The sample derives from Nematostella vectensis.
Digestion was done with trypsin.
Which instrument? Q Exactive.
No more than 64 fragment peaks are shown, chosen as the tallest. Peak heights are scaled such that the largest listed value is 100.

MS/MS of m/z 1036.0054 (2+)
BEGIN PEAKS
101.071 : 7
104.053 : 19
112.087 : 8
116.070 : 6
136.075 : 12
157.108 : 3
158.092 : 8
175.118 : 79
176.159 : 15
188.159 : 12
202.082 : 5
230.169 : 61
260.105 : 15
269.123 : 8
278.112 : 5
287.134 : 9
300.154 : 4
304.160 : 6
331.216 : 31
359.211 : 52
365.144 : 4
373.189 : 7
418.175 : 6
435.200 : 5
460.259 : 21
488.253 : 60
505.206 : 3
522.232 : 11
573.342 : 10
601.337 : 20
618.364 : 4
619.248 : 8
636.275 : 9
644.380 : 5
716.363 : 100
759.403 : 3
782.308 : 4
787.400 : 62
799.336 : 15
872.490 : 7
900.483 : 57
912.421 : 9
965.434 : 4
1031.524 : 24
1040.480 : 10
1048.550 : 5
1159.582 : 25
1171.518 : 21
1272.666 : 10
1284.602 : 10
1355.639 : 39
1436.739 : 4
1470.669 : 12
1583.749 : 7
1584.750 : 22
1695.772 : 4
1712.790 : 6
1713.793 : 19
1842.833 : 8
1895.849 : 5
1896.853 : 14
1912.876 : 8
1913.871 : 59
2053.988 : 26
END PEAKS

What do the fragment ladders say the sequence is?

At charge 2+, a precursor m/z of 1036.0054 gives a neutral mass of 2069.996 Da.

The y-ion series, read from the C-terminus, with a start of 19.018 (water plus a proton):
y1 175.118: +156.100 = R
y2 304.160: +129.042 = a mass that would fit E
y3 435.200: +131.040 = M
y4 522.232: +87.032 = S
y5 636.275: +114.043 = N
y6 799.336: +163.061 = Y
y7 912.421: +113.085 = L/I
y8 1040.480: +128.059 = Q
y9 1171.518: +131.038 = M
y10 1284.602: +113.084 = L/I
y11 1355.639: +71.037 = A
y12 1470.669: +115.030 = D
y13 1583.749: +113.080 = L/I
y14 1712.790: +129.041 = E
Interval from the last y ion to the full peptide (MH+): 358.21 = E with the terminal +229.16

The b series is read from the N-terminus and starts from a proton (1.007):
b1 359.211: +358.204 = E with the terminal +229.16
b2 488.253: +129.042 = E
b3 601.337: +113.084 = L/I
b4 716.363: +115.026 = D
b5 787.400: +71.037 = A
b6 900.483: +113.083 = L/I
b7 1031.524: +131.041 = M
b8 1159.582: +128.058 = Q
b9 1272.666: +113.084 = L/I

Putting the steps together: [+229.1629]-EELDALMQLYNSM[129.042 Da]R. This is not a full sequence. Mass does not tell L from I, so L stands for either.

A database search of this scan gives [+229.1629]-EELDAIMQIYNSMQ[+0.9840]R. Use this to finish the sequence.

129.042 = Q[+0.9840] (calculated 129.043)
Calculated mass 2069.996 Da; observed 2069.996 Da.

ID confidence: near certain
Peak annotations: 101.071 immonium Q | 104.053 immonium M | 112.087 immonium R-NH3 | 136.075 immonium Y | 157.108 y1-H2O | 158.092 y1-NH3 | 175.118 y1 | 202.082 int NS | 230.169 cleaved tag | 260.105 int MQ | 278.112 int YN | 287.134 y2-NH3 | 300.154 int LDA | 304.160 y2 | 331.216 a1 | 359.211 b1 | 365.144 int YNS | 373.189 int IMQ | 418.175 y3-NH3 | 435.200 y3 | 460.259 a2 | 488.253 b2 | 505.206 y4-NH3 | 522.232 y4 | 573.342 a3 | 601.337 b3 | 619.248 y5-NH3 | 636.275 y5 | 716.363 b4 | 759.403 a5 | 782.308 y6-NH3 | 787.400 b5 | 799.336 y6 | 872.490 a6 | 900.483 b6 | 912.421 y7 | 1031.524 b7 | 1040.480 y8 | 1159.582 b8 | 1171.518 y9 | 1272.666 b9 | 1284.602 y10 | 1355.639 y11 | 1470.669 y12 | 1583.749 y13 | 1695.772 y14-NH3 | 1712.790 y14